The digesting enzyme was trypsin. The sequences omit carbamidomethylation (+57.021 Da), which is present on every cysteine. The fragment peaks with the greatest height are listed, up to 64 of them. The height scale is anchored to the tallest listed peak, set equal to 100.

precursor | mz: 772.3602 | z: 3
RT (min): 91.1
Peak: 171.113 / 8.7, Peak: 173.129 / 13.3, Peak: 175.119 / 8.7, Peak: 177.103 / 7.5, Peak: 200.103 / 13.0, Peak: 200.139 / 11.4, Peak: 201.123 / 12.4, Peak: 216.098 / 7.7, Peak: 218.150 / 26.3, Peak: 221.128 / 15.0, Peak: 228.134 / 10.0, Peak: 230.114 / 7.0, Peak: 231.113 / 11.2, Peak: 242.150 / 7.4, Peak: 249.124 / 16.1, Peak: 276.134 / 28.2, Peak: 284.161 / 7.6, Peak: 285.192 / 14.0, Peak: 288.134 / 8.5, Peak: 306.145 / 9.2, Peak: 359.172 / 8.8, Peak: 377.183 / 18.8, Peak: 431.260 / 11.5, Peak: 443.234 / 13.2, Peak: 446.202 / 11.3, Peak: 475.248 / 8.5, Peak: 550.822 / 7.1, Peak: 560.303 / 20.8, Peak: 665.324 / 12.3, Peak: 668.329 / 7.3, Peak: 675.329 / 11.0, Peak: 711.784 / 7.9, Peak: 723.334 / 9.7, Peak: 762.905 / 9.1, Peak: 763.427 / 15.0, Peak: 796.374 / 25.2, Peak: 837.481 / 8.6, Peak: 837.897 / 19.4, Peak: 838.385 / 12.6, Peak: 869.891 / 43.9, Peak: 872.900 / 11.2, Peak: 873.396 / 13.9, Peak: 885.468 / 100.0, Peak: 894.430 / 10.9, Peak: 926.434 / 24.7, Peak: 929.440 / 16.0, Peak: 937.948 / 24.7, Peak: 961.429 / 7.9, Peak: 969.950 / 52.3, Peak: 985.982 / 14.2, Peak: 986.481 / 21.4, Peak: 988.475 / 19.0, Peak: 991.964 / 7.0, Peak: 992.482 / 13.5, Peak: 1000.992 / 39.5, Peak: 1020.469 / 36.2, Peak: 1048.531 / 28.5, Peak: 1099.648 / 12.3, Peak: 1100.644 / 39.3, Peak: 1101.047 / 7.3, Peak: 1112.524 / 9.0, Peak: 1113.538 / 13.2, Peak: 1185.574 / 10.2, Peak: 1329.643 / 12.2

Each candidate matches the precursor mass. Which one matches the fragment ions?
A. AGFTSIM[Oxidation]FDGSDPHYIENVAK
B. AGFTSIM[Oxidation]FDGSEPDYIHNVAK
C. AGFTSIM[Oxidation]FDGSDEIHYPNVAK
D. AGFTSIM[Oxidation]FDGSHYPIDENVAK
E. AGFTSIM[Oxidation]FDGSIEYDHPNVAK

Best fit: D

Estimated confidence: very strong
Interpreted peaks:
- 885.468: y8
- 969.950: y17++
- 869.891: y15++
- 1020.469: y18++
- 1048.531: y9
- 276.134: b3
- 218.150: y2
- 796.374: y14++
- 926.434: y16++
- 937.948: y17-CH4SO++
- 560.303: y5
- 837.897: y15-CH4SO++
- 988.475: y18-CH4SO++
- 377.183: b4
- 249.124: FT internal
- 221.128: FT-CO internal
- 443.234: y8++
- 201.123: y2-NH3
- 665.324: y12++
- 1329.643: y12
- 431.260: y4
- 200.139: y2-H2O
- 446.202: b5-H2O
- 231.113: FT-H2O internal
- 675.329: y6
- 894.430: y16-CH4SO++
- 306.145: GFT internal
- 359.172: b4-H2O
- 171.113: VA internal
- 288.134: GFT-H2O internal
- 961.429: y17-NH3++
- 668.329: PIDENV internal